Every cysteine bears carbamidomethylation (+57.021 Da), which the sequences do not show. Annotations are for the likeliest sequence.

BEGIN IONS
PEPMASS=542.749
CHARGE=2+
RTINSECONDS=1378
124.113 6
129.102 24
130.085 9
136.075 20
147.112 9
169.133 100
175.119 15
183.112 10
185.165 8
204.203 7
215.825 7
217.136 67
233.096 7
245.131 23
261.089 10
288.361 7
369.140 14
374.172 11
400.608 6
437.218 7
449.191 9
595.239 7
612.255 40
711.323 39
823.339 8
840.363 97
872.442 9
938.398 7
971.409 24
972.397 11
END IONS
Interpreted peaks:
y6: 840.36
a2: 217.14
y4: 612.26
y5: 711.32
y7: 971.41
b2: 245.13
imm(Y): 136.08
y1: 175.12
b3: 374.17
internal-ME: 261.09
y3: 449.19
y6-NH3: 823.34
internal-ME-CO: 233.10
Interpretation: LMEVYCNR
Probability: 99%
Elemental formula: C45H73N13O14S2
Monoisotopic mass: 1083.4841 Da
Intensity explained: 60%
Bond coverage: 6 of 7
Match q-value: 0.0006
Observed mass: 1083.483 Da
Residues the ladder does not order: C6-N7

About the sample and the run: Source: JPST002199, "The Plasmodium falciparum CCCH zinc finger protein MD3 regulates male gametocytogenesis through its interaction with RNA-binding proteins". The sample: organism: Plasmodium falciparum. Digested with trypsin. MS/MS fragmentation: HCD.